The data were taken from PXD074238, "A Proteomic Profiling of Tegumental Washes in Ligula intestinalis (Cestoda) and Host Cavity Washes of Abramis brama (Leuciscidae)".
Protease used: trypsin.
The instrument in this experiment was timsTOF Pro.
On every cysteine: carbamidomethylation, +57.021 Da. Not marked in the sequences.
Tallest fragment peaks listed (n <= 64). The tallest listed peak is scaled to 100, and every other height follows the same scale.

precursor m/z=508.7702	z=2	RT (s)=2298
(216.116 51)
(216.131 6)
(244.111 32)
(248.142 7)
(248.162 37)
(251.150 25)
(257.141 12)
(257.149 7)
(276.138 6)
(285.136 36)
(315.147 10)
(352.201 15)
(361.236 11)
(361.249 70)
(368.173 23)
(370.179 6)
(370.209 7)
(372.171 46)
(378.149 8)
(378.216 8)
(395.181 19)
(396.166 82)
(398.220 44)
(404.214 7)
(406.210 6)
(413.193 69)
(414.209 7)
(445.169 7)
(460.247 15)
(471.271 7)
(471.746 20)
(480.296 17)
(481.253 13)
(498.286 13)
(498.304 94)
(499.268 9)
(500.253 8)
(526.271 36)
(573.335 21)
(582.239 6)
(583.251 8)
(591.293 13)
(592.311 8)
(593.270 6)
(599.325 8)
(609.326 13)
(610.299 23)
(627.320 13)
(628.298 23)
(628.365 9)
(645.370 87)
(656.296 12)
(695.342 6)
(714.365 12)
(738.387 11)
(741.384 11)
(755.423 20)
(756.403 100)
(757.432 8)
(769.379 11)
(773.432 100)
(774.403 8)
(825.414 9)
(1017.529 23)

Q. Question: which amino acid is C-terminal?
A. Lysine, i.e. K.

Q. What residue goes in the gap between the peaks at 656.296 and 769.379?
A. The two peaks differ by 113.083; this matches leucine or isoleucine (L/I), residue mass 113.084.

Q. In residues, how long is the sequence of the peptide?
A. Residue count: 8.

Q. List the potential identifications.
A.
- GWQFHLTK | firm

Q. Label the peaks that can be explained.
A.
* 756.403 = y6-NH3
* 773.432 = y6
* 498.304 = y4
* 645.370 = y5
* 361.249 = y3
* 413.193 = int QFH
* 216.116 = a2
* 372.171 = b3
* 398.220 = int FHL
* 248.162 = y2
* 285.136 = int FH
* 244.111 = b2
* 251.150 = int HL
* 628.298 = a5
* 471.746 = y7-NH3^2
* 755.423 = y6-H2O
* 480.296 = y4-H2O
* 352.201 = int HLT
* 656.296 = b5
* 257.141 = int FH-CO
* 741.384 = a6
* 769.379 = b6
* 315.147 = int WQ
* 499.268 = int FHLT
* 500.253 = parent-NH3^2
* 378.216 = y6-H2O^2
* 248.142 = int QF-CO
* 276.138 = int QF